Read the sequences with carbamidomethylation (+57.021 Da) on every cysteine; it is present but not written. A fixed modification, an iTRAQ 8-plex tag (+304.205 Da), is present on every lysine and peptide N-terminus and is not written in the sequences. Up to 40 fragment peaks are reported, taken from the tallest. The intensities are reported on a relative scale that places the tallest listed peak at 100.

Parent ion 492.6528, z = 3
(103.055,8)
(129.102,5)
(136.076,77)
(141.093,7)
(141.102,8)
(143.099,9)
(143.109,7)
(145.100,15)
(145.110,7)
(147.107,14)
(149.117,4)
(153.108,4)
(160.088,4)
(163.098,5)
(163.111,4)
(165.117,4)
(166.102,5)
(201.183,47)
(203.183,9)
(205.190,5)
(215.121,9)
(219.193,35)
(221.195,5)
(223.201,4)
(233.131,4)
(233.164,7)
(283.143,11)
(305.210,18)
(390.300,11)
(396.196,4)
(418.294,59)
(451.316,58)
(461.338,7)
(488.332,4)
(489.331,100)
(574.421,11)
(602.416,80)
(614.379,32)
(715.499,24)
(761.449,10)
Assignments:
451.316  y1
614.379  y2
761.449  y3
418.294  b1
489.331  b2
602.416  b3
715.499  b4
390.300  a1
461.338  a2
574.421  a3
136.076  Y immonium
305.210  whole tag
Suggested sequence: IALLFYK
Estimated confidence: very high, 99%
Also possible: none in contention
Modifications: only the fixed ones
Formula: C59[13C]14H118N14[15N]2O15
Backbone bonds with an ion: 6 of 6
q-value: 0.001
Protein: Large ribosomal subunit protein uL2 (rplB, B0JI00)
Species: Microcystis aeruginosa
Observed mass: 1474.937 Da

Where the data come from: Taxon: Microcystis aeruginosa. Conditions of this sample: strain: FACHB-905; material: cells; medium: BG-11 with varied phosphorus; time: 7 days; mixed conditions: phosphorus 5.4 mg/L (2 replicates), 0.054 mg/L (3 replicates), 0 mg/L (3 replicates); fraction: SCX fraction 6. Proteins were subjected to digestion with trypsin. The measurements used Q Exactive HF as the mass spectrometer and HCD for fragmentation.